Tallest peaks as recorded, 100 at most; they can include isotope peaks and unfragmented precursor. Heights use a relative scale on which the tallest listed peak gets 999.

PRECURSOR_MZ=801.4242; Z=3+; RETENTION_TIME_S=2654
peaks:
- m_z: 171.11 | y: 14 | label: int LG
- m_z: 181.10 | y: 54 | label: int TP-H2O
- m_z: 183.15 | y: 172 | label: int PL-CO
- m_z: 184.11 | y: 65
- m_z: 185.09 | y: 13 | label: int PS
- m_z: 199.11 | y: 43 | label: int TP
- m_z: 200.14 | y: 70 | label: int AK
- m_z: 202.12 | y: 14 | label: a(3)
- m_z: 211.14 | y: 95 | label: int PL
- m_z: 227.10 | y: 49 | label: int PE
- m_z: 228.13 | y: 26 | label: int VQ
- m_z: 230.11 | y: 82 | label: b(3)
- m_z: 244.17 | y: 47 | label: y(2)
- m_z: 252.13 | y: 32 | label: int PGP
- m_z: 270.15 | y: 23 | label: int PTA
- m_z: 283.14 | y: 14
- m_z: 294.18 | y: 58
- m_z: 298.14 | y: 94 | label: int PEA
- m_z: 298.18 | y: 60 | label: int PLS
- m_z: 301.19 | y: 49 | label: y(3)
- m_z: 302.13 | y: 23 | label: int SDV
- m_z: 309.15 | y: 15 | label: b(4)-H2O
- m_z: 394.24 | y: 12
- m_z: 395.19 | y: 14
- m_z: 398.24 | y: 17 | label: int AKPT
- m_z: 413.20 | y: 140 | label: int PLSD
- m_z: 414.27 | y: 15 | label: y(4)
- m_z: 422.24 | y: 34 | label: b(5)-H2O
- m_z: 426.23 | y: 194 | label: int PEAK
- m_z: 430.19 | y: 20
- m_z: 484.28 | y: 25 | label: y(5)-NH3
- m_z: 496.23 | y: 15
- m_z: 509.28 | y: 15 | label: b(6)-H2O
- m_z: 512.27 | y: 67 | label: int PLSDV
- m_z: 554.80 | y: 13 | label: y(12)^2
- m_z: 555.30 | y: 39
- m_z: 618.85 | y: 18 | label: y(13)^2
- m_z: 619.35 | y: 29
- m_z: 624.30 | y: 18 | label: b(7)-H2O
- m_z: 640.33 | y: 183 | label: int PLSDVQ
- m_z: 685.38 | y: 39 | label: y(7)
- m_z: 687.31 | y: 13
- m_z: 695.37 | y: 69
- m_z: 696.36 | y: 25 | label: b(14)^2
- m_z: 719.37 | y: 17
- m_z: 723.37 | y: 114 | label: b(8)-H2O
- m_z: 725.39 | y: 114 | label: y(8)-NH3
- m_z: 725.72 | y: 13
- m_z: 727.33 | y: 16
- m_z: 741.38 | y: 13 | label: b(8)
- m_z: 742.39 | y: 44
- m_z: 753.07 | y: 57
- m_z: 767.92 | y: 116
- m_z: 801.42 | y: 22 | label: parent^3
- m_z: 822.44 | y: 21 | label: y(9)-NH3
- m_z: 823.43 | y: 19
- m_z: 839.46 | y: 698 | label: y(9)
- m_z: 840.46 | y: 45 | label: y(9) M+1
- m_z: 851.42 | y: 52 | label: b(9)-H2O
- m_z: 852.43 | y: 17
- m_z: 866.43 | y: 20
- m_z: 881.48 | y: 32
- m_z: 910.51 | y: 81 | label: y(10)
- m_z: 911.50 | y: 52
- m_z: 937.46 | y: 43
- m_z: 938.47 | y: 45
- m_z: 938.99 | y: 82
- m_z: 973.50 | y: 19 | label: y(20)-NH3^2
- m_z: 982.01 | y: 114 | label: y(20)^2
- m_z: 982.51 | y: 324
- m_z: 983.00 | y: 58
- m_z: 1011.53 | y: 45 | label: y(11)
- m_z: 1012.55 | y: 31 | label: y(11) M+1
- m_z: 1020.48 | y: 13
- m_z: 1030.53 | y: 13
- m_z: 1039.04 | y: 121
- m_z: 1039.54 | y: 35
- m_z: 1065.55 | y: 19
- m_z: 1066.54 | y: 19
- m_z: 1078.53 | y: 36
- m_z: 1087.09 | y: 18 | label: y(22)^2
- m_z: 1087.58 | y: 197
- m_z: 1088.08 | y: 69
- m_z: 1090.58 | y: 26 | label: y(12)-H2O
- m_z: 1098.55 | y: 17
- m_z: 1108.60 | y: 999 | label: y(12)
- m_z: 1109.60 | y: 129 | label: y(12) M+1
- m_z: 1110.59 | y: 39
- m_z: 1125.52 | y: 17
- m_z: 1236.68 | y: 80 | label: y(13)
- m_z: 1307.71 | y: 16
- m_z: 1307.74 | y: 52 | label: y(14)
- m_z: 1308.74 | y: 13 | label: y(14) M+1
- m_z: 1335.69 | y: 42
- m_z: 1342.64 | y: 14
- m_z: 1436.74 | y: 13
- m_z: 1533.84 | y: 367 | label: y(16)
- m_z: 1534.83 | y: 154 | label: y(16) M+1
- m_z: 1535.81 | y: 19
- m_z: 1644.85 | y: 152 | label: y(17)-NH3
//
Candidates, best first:
#1 AGTPLSDVQPEAKPTAPGPSSLGPK (99%)
Mods: none | Molecular formula: C105H172N28O36 | Theoretical neutral mass: 2401.2489 Da | Cleavages seen: 14 of 24 | Protein: Methyltransferase (SMACR_01942, A0A8S8ZGM6) | Residues: 9-33 | Precursor neutral mass: 2401.251 Da | Residues whose order the peaks leave open: A1-T3, P4-L5, S6-V8, P10-E11, P17-G18, P19-S21, P24-K25

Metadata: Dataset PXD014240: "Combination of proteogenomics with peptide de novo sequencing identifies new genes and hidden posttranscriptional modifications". The sample is from Sordaria macrospora. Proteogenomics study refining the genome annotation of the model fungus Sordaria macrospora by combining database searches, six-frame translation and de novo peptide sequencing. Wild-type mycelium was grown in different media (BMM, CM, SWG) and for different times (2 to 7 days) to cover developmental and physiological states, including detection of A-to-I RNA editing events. Sample conditions: strain: R19027 (wild type); genotype: wild type; genome: PRJNA391581; material: mycelium; time: 7 days; medium: BMM liquid medium; method: trypsin digestion, pH 8. Protease for the digest: trypsin.